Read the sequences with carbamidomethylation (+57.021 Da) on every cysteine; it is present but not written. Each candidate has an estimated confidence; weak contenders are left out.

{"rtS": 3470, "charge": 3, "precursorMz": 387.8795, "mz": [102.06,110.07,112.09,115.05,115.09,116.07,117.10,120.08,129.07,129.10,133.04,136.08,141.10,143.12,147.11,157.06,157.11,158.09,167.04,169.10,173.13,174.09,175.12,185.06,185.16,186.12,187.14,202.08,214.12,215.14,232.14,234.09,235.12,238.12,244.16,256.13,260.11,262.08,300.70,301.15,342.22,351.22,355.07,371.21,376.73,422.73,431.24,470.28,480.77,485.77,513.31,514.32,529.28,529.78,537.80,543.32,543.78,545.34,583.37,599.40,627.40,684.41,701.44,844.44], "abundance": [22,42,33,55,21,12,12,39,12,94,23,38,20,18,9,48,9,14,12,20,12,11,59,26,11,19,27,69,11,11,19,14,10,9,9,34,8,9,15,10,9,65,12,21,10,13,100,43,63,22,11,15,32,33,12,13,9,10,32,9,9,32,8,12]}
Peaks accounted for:
mz,ion
175.12,y1 +R
232.14,y2 +G
244.16,y4++ +VR
300.70,y5++ +L
701.44,y6 +T
351.22,y6++
431.24,y7++ +C
480.77,y8++ +V
537.80,y9++ +N
202.08,b2 +SN
301.15,b3 +V
157.11,y1-H2O
158.09,y1-NH3
371.21,y3-NH3
470.28,y4-NH3
583.37,y5-NH3
684.41,y6-NH3
342.22,y6-H2O++
844.44,y7-NH3
422.73,y7-NH3++
529.28,y9-NH3++
185.06,b2-NH3
174.09,a2
186.12,int NV-CO
187.14,int TL-CO
214.12,int NV
215.14,int TL
234.09,int CT-CO
260.11,int VC
262.08,int CT
112.09,imm. R-NH3
133.04,imm. C(cam)
529.78,y9-NH3++ M+1
Call: SNVCTLVRGR (99%)
Mods: only the fixed ones
Chemical formula: C46H84N18O15S
Error: +7.1 ppm
Share of listed intensity explained: 56%
Source protein: Neutrophil elastase (ELANE, P08246)
Organism: Homo sapiens
Neutral mass: 1160.617 Da
Order not shown by the fragments: V7-R8

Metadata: The sample was obtained from Homo sapiens. Recorded for this sample: method: Q Exactive, nanoUPLC C18, data-dependent MS/MS; material: archaeological dental calculus; extract: FASP tryptic peptides. The digest was prepared with trypsin. MS/MS fragmentation: HCD.